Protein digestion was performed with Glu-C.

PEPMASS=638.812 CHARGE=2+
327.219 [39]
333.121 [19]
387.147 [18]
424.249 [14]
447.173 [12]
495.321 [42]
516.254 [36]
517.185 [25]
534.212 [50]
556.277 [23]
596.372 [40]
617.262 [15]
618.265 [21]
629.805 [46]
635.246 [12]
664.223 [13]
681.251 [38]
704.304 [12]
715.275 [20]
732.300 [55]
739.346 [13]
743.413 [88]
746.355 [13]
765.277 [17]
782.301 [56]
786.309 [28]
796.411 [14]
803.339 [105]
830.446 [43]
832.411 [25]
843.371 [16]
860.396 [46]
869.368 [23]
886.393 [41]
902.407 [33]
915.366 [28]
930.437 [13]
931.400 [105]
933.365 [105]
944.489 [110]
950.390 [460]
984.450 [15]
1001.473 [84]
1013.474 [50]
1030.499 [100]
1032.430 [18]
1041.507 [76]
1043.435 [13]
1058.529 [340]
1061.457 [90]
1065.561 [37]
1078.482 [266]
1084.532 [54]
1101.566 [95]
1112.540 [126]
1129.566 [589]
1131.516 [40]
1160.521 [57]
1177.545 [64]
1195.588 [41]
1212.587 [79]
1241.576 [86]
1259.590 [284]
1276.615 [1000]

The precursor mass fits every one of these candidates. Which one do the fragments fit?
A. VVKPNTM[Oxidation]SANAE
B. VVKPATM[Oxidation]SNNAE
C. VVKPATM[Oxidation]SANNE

It's B: VVKPATM[Oxidation]SNNAE.

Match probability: 0.99
Ion assignments:
y5: 534.21
y6: 681.25
y7: 782.30
y9: 950.39
y10: 1078.48
y11: 1177.55
b5: 495.32
b6: 596.37
b7: 743.41
b8: 830.45
b9: 944.49
b10: 1058.53
b11: 1129.57
y5-NH3: 517.19
y6-NH3: 664.22
y7-NH3: 765.28
y9-CH4SO: 886.39
y9-NH3: 933.37
y10-NH3: 1061.46
y11-NH3: 1160.52
b10-NH3: 1041.51
b11-CH4SO: 1065.56
b11-NH3: 1112.54
b11-H2O++: 556.28
a11: 1101.57
parent-H2O++: 629.81
parent: 1276.62